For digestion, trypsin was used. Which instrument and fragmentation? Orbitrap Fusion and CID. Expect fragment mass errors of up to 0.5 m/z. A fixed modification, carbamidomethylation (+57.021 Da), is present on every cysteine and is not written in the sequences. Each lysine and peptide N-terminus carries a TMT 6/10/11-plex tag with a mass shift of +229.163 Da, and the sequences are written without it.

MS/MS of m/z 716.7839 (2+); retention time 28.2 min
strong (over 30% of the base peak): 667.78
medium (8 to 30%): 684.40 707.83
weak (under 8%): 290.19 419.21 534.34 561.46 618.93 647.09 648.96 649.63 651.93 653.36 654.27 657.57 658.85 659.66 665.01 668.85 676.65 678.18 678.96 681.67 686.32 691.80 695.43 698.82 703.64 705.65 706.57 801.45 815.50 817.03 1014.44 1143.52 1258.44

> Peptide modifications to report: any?
Yep: phosphorylation on T4.

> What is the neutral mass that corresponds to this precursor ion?
1431.553 Da [(m/z − 1.00728) × 2].

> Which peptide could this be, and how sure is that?
MQNT(ph)DDEDR
Confidence in the match: 0.99
Next best: none

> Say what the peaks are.
290.19  y2
419.21  y3
534.34  y4
667.78  parent-H3PO4^2
686.32  b4-H3PO4
707.83  parent-H2O^2
801.45  b5-H3PO4
1014.44  b6
1143.52  b7
1258.44  b8